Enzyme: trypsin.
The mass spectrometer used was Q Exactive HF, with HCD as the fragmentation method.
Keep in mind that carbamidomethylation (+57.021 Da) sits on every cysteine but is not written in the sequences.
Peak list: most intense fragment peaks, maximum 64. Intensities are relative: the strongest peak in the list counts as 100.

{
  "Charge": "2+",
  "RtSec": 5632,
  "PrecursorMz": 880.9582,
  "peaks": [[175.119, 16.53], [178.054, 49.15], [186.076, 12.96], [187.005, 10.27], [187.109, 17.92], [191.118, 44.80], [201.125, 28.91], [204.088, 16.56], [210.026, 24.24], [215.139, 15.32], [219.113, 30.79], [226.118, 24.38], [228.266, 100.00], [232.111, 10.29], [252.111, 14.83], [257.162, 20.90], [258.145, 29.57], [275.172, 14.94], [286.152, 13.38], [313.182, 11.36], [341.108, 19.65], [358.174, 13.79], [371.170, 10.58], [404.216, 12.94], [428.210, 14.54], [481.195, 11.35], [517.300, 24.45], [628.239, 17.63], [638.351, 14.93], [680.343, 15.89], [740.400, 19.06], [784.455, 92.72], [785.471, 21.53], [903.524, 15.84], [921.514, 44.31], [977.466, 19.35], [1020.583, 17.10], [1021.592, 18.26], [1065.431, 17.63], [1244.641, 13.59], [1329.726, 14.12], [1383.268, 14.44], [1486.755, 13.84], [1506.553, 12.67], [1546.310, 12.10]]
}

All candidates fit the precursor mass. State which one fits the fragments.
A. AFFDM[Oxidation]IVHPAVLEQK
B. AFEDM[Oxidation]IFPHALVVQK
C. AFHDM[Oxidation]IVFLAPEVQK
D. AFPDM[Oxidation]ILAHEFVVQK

Candidate A: AFFDM[Oxidation]IVHPAVLEQK.

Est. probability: 0.99
Peak identities:
y7	784.455
a2	191.118
y8	921.514
b2	219.113
y2-NH3	258.145
y4	517.300
y2-H2O	257.162
b8	977.466
y9 M+1	1021.592
b5	628.239
y9	1020.583
y2	275.172
int PAVLEQ	638.351
b13	1486.755
y3	404.216